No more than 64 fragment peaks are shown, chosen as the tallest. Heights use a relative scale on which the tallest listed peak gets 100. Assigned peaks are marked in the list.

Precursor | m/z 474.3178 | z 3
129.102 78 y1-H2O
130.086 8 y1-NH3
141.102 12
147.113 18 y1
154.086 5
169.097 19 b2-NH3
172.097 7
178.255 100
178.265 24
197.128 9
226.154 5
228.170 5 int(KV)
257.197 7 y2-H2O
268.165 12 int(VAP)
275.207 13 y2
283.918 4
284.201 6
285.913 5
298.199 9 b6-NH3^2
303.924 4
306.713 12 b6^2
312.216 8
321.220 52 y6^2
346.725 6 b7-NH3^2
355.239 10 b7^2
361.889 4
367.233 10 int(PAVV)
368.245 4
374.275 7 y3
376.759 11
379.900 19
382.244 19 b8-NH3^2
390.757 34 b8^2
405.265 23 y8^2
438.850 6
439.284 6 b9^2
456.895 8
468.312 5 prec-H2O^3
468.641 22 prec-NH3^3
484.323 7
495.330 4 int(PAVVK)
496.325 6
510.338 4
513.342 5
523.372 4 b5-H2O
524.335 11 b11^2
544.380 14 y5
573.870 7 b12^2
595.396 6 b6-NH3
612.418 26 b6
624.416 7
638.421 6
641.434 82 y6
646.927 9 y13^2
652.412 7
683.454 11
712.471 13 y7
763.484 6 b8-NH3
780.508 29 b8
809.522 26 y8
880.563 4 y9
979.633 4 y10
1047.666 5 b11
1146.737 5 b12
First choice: KGKKVAPAPAVVKK
Reliability: 99%
Molecular formula: C66H121N19O15; Monoisotopic mass: 1419.9290 Da; Backbone bonds with an ion: 10 of 13; Protein: Large ribosomal subunit protein eL8 (RPL7A, P62424); Protein positions: 8-21; Observed mass: 1419.932 Da; Stretches of unproven order: G2-K4, A10-V11

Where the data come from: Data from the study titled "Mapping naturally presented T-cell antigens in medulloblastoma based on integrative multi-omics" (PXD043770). In terms of species, the sample is from Homo sapiens. Conditions of this sample: material: brain tumor tissue; clinical group: medulloblastoma; extract: HLA class II immunoprecipitation (Tü39 and L243). There was no protease digestion in this experiment. Note that the data were acquired on Orbitrap Fusion Lumos with HCD fragmentation.